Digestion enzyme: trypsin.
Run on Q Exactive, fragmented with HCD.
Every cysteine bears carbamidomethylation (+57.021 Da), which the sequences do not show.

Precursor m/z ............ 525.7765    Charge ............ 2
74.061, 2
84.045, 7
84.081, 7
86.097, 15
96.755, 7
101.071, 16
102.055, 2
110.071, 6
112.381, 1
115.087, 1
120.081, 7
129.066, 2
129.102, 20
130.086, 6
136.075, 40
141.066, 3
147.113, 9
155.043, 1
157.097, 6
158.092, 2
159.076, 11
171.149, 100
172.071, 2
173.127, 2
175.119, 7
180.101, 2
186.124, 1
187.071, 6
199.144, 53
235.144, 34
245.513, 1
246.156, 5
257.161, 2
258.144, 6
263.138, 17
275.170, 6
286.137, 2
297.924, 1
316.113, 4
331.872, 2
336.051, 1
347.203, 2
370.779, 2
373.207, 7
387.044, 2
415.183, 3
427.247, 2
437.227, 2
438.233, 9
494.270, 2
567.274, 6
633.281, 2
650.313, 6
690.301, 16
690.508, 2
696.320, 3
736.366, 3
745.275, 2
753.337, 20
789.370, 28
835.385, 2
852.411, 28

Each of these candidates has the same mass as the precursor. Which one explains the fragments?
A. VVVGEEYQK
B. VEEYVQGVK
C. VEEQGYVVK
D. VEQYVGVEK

A
b and y ions matched to peaks: 8 for A, 2 for B, 2 for C and 1 for D.

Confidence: secure
Peak annotations: 147.113 [y1] | 275.170 [y2] | 438.233 [y3] | 567.274 [y4] | 696.320 [y5] | 753.337 [y6] | 852.411 [y7] | 199.144 [b2] | 129.102 [y1-H2O] | 130.086 [y1-NH3] | 257.161 [y2-H2O] | 258.144 [y2-NH3] | 835.385 [y7-NH3] | 171.149 [a2] | 157.097 [int. VG] | 159.076 [int. GE-CO] | 187.071 [int. GE] | 286.137 [int. VGE] | 316.113 [int. GEE] | 415.183 [int. VGEE] | 84.045 [imm. E-H2O] | 84.081 [imm. K-NH3] | 101.071 [imm. Q] | 102.055 [imm. E] | 136.075 [imm. Y]